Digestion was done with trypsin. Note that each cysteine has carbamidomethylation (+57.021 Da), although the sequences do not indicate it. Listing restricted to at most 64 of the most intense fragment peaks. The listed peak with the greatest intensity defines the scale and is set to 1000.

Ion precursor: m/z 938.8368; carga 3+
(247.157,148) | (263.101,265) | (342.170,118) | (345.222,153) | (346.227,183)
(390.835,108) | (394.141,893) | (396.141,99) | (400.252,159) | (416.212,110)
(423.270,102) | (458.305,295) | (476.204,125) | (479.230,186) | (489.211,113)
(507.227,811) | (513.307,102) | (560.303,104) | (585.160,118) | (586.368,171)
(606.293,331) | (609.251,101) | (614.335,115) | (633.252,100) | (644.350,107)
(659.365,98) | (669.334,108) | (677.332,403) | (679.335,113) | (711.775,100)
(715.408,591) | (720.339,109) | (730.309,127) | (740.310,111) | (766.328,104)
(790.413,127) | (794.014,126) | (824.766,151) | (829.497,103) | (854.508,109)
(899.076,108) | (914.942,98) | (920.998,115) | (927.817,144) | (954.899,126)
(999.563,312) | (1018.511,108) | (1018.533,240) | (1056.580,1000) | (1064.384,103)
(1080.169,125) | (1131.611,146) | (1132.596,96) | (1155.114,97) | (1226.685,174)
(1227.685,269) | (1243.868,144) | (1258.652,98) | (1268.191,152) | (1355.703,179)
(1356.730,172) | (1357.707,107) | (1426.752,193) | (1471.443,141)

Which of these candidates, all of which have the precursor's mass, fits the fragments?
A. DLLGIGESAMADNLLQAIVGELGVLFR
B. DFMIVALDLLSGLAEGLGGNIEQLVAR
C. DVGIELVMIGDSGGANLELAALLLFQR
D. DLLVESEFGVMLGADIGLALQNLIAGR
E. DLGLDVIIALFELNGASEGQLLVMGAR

The answer is DFMIVALDLLSGLAEGLGGNIEQLVAR, option B. b and y ions that find a matching peak: 0 for A, 17 for B, 0 for C, 0 for D and 0 for E.

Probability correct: 99%
Peak identities:
263.101	b2
345.222	y3
394.141	b3
458.305	y4
479.230	a4
489.211	b4-H2O
507.227	b4
586.368	y5
606.293	b5
677.332	b6
715.408	y6
790.413	b7
999.563	y9
1018.533	b9
1056.580	y10
1131.611	b10
1226.685	y12
1268.191	y25-NH3^2+
1355.703	y13
1426.752	y14